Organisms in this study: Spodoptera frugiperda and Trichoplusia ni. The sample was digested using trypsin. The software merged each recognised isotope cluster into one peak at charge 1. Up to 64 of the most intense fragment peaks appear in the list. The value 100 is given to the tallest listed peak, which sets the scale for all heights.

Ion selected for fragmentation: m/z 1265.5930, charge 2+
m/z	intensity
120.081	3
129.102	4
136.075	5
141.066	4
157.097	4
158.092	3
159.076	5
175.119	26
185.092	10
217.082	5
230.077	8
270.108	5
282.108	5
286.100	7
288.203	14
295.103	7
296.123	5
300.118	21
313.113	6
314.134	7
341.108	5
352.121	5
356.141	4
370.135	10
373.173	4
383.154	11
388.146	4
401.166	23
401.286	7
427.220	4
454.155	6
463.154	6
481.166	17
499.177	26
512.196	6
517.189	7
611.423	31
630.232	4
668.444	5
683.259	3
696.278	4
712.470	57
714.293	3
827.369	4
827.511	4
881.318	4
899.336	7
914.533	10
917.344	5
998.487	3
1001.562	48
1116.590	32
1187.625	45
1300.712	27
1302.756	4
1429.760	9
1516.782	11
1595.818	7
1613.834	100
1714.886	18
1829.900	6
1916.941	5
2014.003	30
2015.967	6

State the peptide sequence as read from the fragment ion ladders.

Precursor m/z 1265.5930, charge 2+, neutral mass 2529.171 Da.

y-ion series, C-terminus onward, starting at 19.018 (water plus a proton):
y1 175.119: +156.101 = R
y2 288.203: +113.084 = L/I
y3 401.286: +113.083 = L/I
y5 611.423: +210.137 = a gap that may be L/I + P (this step gives no order)
y6 712.470: +101.047 = T
y8 914.533: +202.063 = a gap that may be A + M, or D + S (this step gives no order)
y9 1001.562: +87.029 = S
y10 1116.590: +115.028 = D
y11 1187.625: +71.035 = A
y12 1300.712: +113.087 = L/I
y13 1429.760: +129.048 = E
y14 1516.782: +87.022 = S
y15 1613.834: +97.052 = P
y16 1714.886: +101.052 = T
y17 1829.900: +115.014 = D
y18 1916.941: +87.041 = S
y19 2014.003: +97.062 = P
End of the y ladder to MH+: 516.18 = a stretch of undetermined residues

In the b series, reading runs from the N-terminus and begins at a proton (1.007):
b ion 230.077: +229.070 = a gap that may be D + N (this step gives no order)
b ion 388.146: +158.069 = a gap that may be A + S, or G + T (this step gives no order)
b ion 517.189: +129.043 = E
b ion 917.344: +400.155 = a stretch of undetermined residues

From these steps alone: [gap 229.070][gap 158.069]EPSDTPSELADS[gap 202.063]T[gap 210.137]LLR. Any L could be I.

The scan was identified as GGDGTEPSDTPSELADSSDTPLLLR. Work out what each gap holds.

- GGD: calculated 229.070, observed 229.070
- GT: calculated 158.069, observed 158.069
- SD: calculated 202.059, observed 202.063
- PL: calculated 210.137, observed 210.137
Total: 2529.172 Da calculated, 2529.171 Da from the precursor.

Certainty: high, 99%
Assignments: 175.119 y1, 288.203 y2, 401.286 y3, 611.423 y5, 712.470 y6, 914.533 y8, 1001.562 y9, 1116.590 y10, 1187.625 y11, 1300.712 y12, 1429.760 y13, 1516.782 y14, 1613.834 y15, 1714.886 y16, 1829.900 y17, 1916.941 y18, 2014.003 y19, 230.077 b3, 388.146 b5, 517.189 b6, 917.344 b10, 158.092 y1-NH3, 1595.818 y15-H2O, 998.487 y19-H2O^2+, 370.135 b5-H2O, 499.177 b6-H2O, 683.259 b8-H2O, 899.336 b10-H2O, 141.066 int. GT-H2O, 157.097 int. PS-CO, 159.076 int. GT, 185.092 int. PS, 217.082 int. DT, 282.108 int. PSD-H2O, 296.123 int. EPS-H2O, 300.118 int. PSD, 314.134 int. EPS, 401.166 int. PSDT, 427.220 int. PSEL